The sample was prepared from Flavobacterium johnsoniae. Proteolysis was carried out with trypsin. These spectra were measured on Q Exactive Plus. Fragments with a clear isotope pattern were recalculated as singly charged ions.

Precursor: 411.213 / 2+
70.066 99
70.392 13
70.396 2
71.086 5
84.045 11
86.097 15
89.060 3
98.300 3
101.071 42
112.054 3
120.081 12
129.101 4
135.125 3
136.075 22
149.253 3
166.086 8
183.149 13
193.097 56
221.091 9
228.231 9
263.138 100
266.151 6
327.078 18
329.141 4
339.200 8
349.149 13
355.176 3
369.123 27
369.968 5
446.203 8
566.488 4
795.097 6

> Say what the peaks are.
166.086 y1
263.138 y2
221.091 b2
349.149 b3
446.203 b4
193.097 a2
339.200 int(QPI)
70.066 immonium P
84.045 immonium Q-NH3
86.097 immonium L/I
101.071 immonium Q
120.081 immonium F
136.075 immonium Y

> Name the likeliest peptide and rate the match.
1. GYQPIPF (confidence 0.95)

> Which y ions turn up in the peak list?
y1 and y2.

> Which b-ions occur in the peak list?
b2, b3 and b4.

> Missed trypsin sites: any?
It has none.

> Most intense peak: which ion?
At m/z 263.138: y2, corresponding to the last 2 residues (PF), charge 1+.